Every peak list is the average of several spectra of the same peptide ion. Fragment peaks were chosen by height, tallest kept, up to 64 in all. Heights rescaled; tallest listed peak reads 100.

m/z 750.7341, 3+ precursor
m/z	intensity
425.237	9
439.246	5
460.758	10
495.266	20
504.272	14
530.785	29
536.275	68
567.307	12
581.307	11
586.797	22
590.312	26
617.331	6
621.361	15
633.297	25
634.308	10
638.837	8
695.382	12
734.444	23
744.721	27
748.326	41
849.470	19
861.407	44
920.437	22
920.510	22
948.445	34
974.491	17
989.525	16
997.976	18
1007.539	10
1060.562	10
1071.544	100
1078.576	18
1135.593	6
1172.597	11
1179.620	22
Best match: LHGLSLIDASATPLLDGWSQR
Certainty: 99%
PTMs: none
Molecular formula: C100H160N28O31
Calculated mass: 2249.1804 Da
Explained intensity: 87%
Bonds covered: 11 of 20
Protein: Probable glutathione S-transferase BZ2 (BZ2, P50472)
Protein's organism: Zea mays
Stretches of unproven order: L1-L6, G17-R21
Peak assignments:
  425.237 b8++
  439.246 PLLD internal
  460.758 b9++
  495.266 b10-H2O++
  504.272 b10++
  530.785 b11-H2O++
  536.275 y9++
  581.307 b12-H2O++
  586.797 y10++
  590.312 b12++
  621.361 b6
  633.297 y5
  634.308 y5 iso1
  638.837 b13++
  695.382 b14++
  734.444 b7
  744.721 p-H2O+++
  748.326 y6
  849.470 b8
  861.407 y7
  920.510 b9
  974.491 y8
  989.525 b10-H2O
  1007.539 b10
  1060.562 b11-H2O
  1071.544 y9
  1078.576 b11
  1172.597 y10
  1179.620 b12

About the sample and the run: The origin of the sample is Zea mays. Fragmentation type: CID.